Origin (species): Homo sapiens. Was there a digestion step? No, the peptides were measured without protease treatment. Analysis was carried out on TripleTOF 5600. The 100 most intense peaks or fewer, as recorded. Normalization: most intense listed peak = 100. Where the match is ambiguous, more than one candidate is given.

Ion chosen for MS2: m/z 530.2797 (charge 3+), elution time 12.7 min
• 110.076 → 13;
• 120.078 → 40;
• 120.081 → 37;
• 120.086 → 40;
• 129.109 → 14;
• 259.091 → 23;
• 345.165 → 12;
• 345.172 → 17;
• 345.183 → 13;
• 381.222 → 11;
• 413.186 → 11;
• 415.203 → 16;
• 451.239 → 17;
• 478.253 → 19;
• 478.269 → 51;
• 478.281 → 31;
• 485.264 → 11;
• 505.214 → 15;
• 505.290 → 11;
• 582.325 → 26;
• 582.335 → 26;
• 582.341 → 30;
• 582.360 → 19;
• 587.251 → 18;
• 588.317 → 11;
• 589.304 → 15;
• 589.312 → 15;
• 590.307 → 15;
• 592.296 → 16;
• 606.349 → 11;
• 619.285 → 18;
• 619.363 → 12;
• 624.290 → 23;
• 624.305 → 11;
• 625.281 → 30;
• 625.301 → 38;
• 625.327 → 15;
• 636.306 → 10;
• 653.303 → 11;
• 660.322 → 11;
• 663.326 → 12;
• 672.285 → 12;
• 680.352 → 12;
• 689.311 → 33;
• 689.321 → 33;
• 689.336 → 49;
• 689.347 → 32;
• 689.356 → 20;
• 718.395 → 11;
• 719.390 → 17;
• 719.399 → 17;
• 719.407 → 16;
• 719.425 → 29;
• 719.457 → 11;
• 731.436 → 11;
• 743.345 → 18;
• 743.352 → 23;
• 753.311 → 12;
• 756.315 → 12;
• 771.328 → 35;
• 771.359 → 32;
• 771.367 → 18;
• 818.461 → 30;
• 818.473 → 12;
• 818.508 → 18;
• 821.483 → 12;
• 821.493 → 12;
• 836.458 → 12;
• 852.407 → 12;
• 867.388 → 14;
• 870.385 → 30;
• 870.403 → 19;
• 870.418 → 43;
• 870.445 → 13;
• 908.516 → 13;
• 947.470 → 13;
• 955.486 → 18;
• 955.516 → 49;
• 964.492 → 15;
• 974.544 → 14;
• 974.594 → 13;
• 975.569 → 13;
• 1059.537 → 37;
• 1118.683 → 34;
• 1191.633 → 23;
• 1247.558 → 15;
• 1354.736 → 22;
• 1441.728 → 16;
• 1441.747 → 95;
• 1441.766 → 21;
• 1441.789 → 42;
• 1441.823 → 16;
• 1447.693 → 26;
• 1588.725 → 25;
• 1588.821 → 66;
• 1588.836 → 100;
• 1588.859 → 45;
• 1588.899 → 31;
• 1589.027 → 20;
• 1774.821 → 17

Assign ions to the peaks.
1441.747 = y13; 1588.821 = prec; 478.269 = y4; 120.081 = Imm-F; 771.328 = b7; 1354.736 = y12; 870.403 = b8; 743.345 = a7; 719.407 = y6; 589.304 = y5-NH3; 974.544 = y9; 852.407 = b8-H2O; 818.473 = y7; 672.285 = b6; 753.311 = b7-H2O; 381.222 = y3

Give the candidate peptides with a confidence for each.
FSENHGVVIQPAYK
Probability: 0.99

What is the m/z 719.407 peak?
mz=719.407; ion=y6; description=the last 6 residues (IQPAYK), charge 1+